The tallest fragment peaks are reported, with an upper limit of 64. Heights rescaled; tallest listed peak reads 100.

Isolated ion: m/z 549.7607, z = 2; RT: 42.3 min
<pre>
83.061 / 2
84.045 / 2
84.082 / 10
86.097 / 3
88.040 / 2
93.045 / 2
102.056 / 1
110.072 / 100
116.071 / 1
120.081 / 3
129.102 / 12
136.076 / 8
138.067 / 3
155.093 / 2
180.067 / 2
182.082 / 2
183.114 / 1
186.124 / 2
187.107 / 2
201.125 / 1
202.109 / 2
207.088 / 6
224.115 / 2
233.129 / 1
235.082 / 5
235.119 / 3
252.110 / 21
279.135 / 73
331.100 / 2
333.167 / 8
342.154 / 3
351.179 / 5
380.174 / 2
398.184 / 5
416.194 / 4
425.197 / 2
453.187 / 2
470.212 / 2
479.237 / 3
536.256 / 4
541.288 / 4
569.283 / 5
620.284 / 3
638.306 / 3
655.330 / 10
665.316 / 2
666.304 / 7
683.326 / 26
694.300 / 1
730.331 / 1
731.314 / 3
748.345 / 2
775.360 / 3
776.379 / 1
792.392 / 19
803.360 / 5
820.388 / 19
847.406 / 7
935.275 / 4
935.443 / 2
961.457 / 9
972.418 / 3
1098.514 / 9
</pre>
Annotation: 182.082 is y1+ +Y, 279.135 is y2+ +P, 416.194 is y3+ +H, 620.284 is y5+ +GF, 748.345 is y6+ +Q, 847.406 is y7+ +V, 961.457 is y8+ +N, 252.110 is b2+ +HN, 351.179 is b3+ +V, 479.237 is b4+ +Q, 536.256 is b5+ +G, 683.326 is b6+ +F, 820.388 is b7+ +H, 398.184 is y3-H2O+, 731.314 is y6-NH3+, 235.082 is b2-NH3+, 333.167 is b3-H2O+, 665.316 is b6-H2O+, 666.304 is b6-NH3+, 803.360 is b7-NH3+, 224.115 is a2+, 655.330 is a6+, 792.392 is a7+, 1098.514 is parent+, 235.119 is internal HP, 342.154 is internal GFH, 470.212 is internal QGFH, 84.045 is imm(Q-NH3), 110.072 is imm(H), 120.081 is imm(F), 136.076 is imm(Y)
Match: HNVQGFHPY [very strong]
Elemental formula: C51H67N15O13
Neutral mass: 1097.507 Da

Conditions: Origin (species): Homo sapiens. The sample: extract: MHC class I immunoprecipitated peptides. Take into account that no protease digestion was applied to these peptides. The instrument was orbitrap.